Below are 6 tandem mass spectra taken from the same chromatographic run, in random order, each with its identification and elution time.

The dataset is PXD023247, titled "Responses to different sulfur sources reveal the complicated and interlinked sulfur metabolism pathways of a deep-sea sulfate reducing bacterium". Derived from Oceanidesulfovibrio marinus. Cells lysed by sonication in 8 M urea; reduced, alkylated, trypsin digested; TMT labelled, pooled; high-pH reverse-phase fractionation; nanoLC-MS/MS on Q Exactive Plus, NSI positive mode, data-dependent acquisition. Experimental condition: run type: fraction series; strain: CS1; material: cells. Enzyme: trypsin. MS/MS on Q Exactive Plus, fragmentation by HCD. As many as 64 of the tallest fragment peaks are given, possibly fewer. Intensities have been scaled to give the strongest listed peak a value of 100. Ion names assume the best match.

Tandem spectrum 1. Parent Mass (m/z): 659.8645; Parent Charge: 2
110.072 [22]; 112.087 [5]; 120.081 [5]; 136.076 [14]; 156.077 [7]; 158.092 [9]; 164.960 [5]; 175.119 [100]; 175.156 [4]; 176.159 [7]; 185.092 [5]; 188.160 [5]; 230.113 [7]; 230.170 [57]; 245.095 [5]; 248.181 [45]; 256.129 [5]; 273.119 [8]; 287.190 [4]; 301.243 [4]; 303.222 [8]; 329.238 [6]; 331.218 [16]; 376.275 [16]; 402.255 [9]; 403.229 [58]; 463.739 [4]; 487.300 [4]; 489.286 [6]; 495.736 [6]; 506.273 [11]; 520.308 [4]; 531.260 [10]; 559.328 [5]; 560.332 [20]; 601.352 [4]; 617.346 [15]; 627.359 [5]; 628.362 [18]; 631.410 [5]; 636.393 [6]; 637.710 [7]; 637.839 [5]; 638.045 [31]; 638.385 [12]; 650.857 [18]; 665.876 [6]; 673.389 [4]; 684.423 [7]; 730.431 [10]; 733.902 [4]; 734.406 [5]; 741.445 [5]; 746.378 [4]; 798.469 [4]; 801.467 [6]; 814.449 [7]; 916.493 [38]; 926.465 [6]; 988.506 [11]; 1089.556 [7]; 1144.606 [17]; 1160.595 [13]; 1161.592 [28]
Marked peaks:
175.119 → y1 +R
403.229 → y3 +LD
988.506 → y10
331.218 → b1 +[+229.1629]-T
402.255 → b2 +A
489.286 → b3 +S
617.346 → b5 +GA
730.431 → b6 +L
801.467 → b7 +A
916.493 → b8 +D
1144.606 → b10 +LD
158.092 → y1-NH3
273.119 → y2-NH3
303.222 → a1
650.857 → precursor-H2O++
112.087 → immonium R-NH3
230.170 → tag ion
Matches:
- [+229.1629]-TASGALADLDR	99%
Retention time: 26.9 min

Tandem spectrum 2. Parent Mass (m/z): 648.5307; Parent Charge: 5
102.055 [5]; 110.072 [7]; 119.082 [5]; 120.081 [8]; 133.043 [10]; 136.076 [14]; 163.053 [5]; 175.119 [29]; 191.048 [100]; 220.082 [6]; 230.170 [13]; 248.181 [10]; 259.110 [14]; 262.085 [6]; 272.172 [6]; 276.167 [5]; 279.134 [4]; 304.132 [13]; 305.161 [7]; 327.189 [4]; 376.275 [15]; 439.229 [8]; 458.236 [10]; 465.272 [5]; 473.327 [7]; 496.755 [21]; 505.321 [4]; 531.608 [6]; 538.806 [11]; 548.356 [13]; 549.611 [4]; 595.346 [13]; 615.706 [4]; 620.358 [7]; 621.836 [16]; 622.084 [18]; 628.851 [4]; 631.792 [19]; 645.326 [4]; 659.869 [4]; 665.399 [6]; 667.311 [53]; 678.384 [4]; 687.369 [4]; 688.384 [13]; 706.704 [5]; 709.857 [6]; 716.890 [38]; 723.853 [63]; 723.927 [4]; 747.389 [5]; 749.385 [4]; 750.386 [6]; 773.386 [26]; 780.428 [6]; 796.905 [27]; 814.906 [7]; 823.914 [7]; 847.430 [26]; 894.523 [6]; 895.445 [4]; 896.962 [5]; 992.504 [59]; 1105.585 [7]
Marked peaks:
175.119 → y1 +R
458.236 → y4 +PAD
465.272 → y6++ +NK[+229.1629]
538.806 → y7++ +F
595.346 → y8++ +L
659.869 → y9++ +E
688.384 → y10++ +G
716.890 → y11++ +G
796.905 → y12++ +C[+57.0215]
531.608 → y12+++
847.430 → y13++ +T
896.962 → y14++ +V
631.792 → b8++
667.311 → b9++ +A
723.853 → b10++ +L
773.386 → b11++ +V
823.914 → b12++ +T
814.906 → b12-H2O++
262.085 → internal-TC[+57.0215]
102.055 → immonium E
120.081 → immonium F
133.043 → immonium C(cam)
230.170 → tag ion
Matches:
- [+229.1629]-NDRPNFC[+57.0215]EALVTC[+57.0215]GGELFNK[+229.1629]PADR	99%
Retention time: 43.3 min

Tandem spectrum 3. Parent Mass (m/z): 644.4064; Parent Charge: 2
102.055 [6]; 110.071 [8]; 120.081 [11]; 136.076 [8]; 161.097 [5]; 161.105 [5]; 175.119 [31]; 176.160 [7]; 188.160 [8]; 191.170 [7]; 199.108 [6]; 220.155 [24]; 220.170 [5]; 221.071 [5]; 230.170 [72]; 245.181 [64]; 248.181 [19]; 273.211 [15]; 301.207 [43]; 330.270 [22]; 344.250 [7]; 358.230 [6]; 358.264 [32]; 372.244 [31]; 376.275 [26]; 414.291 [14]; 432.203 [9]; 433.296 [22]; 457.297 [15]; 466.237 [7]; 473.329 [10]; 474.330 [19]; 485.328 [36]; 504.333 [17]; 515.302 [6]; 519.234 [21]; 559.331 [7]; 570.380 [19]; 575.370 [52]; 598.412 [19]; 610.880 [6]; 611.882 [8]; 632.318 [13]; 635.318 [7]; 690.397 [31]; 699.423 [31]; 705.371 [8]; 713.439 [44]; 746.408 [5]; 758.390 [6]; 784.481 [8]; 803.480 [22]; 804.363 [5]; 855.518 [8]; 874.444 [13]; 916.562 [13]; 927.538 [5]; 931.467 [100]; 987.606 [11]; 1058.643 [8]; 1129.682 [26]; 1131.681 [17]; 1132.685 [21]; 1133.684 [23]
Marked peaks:
376.275 → y1 +K[+229.1629]
433.296 → y2 +G
504.333 → y3 +A
575.370 → y4 +A
690.397 → y5 +D
803.480 → y6 +I
916.562 → y7 +L
987.606 → y8 +A
301.207 → b1 +[+229.1629]-A
372.244 → b2 +A
485.328 → b3 +L
598.412 → b4 +I
713.439 → b5 +D
784.481 → b6 +A
855.518 → b7 +A
358.264 → y1-H2O
273.211 → a1
344.250 → a2
230.170 → tag ion
Matches:
- [+229.1629]-AALIDAAGK[+229.1629]	99%
Retention time: 32.3 min

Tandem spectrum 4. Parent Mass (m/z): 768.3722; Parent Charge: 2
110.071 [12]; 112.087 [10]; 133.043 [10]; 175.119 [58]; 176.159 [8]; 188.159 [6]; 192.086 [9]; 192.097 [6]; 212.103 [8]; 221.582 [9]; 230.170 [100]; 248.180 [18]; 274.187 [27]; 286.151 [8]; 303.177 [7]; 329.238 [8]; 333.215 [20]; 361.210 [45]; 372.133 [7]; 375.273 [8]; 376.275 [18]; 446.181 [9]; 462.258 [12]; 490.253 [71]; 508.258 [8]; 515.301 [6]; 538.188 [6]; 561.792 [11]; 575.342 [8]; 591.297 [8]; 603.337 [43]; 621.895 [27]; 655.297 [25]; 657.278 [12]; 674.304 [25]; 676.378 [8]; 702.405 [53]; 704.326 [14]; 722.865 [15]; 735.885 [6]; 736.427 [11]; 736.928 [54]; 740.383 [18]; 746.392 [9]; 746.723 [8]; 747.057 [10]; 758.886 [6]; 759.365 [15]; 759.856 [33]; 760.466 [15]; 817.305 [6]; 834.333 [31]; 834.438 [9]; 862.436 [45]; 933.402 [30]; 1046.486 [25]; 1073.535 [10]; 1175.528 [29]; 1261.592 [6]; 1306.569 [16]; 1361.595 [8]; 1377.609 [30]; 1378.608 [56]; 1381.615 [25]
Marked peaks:
175.119 → y1 +R
303.177 → y2 +Q
674.304 → y5 +PNC[+57.0215]
834.333 → y6 +C[+57.0215]
933.402 → y7 +V
1046.486 → y8 +I
1175.528 → y9 +E
361.210 → b1 +[+229.1629]-M
490.253 → b2 +E
603.337 → b3 +I
702.405 → b4 +V
862.436 → b5 +C[+57.0215]
1073.535 → b7 +PN
286.151 → y2-NH3
446.181 → y3-NH3
657.278 → y5-NH3
817.305 → y6-NH3
333.215 → a1
462.258 → a2
575.342 → a3
834.438 → a5
759.365 → precursor-H2O++
759.856 → precursor-NH3++
212.103 → internal-PN
372.133 → internal-C[+57.0215]PN
112.087 → immonium R-NH3
133.043 → immonium C(cam)
230.170 → tag ion
Matches:
- [+229.1629]-MEIVC[+57.0215]PNC[+57.0215]QR	99%
Retention time: 26.2 min

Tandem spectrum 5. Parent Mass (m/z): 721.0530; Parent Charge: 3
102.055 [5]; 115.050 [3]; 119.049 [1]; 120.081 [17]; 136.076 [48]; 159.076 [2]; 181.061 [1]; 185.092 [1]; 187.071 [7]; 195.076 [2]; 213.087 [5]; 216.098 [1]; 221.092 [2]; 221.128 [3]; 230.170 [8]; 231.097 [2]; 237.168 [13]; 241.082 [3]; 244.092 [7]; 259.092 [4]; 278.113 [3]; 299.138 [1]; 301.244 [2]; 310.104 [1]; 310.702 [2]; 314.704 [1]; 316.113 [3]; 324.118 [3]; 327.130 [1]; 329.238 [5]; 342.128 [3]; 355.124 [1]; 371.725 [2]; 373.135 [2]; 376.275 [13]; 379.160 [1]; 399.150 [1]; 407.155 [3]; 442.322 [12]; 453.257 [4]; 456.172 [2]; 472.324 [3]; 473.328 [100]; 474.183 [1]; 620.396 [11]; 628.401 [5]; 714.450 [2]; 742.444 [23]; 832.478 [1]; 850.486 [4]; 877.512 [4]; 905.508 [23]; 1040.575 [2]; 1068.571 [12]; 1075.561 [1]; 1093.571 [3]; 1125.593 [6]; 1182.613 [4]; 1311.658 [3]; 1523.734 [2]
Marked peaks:
376.275 → y1 +K[+229.1629]
473.328 → y2 +P
237.168 → y2++
620.396 → y3 +F
310.702 → y3++
850.486 → y5 +ET
1093.571 → y8 +GGE
329.238 → b1 +[+229.1629]-V
442.322 → b2 +I
628.401 → b3 +W
742.444 → b4 +N
905.508 → b5 +Y
1068.571 → b6 +Y
1125.593 → b7 +G
1182.613 → b8 +G
1311.658 → b9 +E
832.478 → y5-H2O
1075.561 → y8-H2O
1523.734 → b11-H2O
301.244 → a1
714.450 → a4
877.512 → a5
1040.575 → a6
115.050 → internal-GG
159.076 → internal-GE-CO
187.071 → internal-GE
213.087 → internal-ET-H2O
221.092 → internal-YG
231.097 → internal-ET
241.082 → internal-EE-H2O
244.092 → internal-GGE
259.092 → internal-EE
278.113 → internal-NY
316.113 → internal-GEE
373.135 → internal-GGEE
407.155 → internal-YGGE
102.055 → immonium E
120.081 → immonium F
136.076 → immonium Y
230.170 → tag ion
Matches:
- [+229.1629]-VIWNYYGGEETFPK[+229.1629]	99%
Retention time: 49.8 min

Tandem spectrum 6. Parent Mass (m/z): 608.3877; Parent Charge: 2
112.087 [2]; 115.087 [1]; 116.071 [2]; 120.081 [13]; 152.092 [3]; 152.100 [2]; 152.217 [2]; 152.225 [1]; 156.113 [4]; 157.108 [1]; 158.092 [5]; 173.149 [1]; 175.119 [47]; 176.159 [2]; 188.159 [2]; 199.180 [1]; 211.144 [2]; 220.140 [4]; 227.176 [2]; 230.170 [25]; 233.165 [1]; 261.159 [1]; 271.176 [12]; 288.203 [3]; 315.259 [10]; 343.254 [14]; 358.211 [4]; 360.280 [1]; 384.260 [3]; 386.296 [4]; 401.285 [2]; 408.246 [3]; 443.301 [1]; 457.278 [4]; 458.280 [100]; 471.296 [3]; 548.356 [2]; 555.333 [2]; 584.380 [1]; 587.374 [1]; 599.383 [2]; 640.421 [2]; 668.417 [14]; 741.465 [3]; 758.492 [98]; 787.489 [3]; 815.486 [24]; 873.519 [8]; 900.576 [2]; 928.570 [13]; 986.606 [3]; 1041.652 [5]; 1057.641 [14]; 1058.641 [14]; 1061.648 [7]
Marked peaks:
175.119 → y1 +R
288.203 → y2 +L
401.285 → y3 +I
548.356 → y4 +F
758.492 → y6 +PL
873.519 → y7 +D
343.254 → b1 +[+229.1629]-I
458.280 → b2 +D
555.333 → b3 +P
668.417 → b4 +L
815.486 → b5 +F
928.570 → b6 +I
1041.652 → b7 +L
157.108 → y1-H2O
158.092 → y1-NH3
271.176 → y2-NH3
384.260 → y3-NH3
741.465 → y6-NH3
315.259 → a1
640.421 → a4
787.489 → a5
900.576 → a6
599.383 → precursor-H2O++
199.180 → internal-IL-CO
211.144 → internal-PL
227.176 → internal-IL
233.165 → internal-LF-CO
261.159 → internal-LF
358.211 → internal-PLF
471.296 → internal-PLFI
584.380 → internal-PLFIL
112.087 → immonium R-NH3
120.081 → immonium F
230.170 → tag ion
Matches:
- [+229.1629]-IDPLFILR	99%
Retention time: 56.8 min